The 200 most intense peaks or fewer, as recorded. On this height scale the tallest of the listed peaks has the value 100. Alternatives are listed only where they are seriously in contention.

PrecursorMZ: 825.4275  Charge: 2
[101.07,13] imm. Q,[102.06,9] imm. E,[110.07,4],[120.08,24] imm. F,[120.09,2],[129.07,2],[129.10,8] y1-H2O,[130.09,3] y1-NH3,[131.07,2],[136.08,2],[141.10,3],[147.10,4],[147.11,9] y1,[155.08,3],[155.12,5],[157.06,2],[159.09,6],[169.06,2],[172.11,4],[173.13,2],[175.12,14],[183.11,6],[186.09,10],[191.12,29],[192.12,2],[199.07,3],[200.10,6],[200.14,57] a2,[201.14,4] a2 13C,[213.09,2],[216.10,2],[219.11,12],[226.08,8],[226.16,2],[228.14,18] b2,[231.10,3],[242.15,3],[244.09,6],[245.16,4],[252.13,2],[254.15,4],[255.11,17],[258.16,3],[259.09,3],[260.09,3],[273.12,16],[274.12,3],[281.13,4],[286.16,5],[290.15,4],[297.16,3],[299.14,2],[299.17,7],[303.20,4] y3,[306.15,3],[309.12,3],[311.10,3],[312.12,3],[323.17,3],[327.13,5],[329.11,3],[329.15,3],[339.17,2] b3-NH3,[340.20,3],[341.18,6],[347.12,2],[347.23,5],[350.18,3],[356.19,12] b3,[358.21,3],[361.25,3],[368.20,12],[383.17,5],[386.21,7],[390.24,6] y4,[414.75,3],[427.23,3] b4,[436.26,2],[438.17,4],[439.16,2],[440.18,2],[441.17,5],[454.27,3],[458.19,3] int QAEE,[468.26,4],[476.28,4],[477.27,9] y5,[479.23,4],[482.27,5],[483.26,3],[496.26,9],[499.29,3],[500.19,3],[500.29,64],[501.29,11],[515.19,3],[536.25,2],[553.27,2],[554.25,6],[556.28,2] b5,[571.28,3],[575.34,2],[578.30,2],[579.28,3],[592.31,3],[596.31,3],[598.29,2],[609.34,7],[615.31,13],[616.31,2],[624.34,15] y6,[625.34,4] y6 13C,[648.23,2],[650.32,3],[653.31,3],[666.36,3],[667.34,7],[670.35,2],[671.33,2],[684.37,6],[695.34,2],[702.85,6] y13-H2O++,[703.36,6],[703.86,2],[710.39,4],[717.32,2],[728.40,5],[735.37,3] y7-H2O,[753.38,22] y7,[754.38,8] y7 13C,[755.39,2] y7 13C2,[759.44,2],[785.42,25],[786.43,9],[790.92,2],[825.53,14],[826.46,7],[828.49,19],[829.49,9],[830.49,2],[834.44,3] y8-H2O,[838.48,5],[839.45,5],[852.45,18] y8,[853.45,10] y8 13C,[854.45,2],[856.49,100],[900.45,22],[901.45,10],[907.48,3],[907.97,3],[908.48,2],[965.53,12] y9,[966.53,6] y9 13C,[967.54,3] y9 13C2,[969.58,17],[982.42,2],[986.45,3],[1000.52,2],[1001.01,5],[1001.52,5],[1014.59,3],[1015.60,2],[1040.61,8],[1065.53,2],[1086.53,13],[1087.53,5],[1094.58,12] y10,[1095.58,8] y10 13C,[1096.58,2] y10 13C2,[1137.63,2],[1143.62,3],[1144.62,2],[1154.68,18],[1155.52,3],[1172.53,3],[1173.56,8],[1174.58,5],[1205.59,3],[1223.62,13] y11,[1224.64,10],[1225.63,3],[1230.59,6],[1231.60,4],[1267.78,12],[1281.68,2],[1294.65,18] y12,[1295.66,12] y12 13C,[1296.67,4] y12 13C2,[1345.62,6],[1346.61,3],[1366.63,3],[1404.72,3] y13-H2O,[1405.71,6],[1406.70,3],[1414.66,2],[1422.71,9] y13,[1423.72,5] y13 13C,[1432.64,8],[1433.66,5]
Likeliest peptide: NIQAEELVEFSSGVK (99%)
Modified residues: none
Formula: C72H116N18O26
Precursor mass error: +5.8 ppm
Explained intensity: 28%
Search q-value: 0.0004
Taxon: Saccharomyces cerevisiae
Precursor neutral mass: 1648.840 Da
Termini: one end was not made by the enzyme

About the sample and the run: This sample is of Saccharomyces cerevisiae origin. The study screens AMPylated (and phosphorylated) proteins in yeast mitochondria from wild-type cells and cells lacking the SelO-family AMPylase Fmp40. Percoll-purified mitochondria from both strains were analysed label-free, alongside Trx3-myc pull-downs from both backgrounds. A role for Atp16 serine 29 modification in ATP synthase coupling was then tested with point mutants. Conditions of this sample: material: mitochondria; genotype: wild type; method: Orbitrap Exploris 480, DDA positive mode. enzyme=trypsin. For these spectra the fragmentation method was HCD.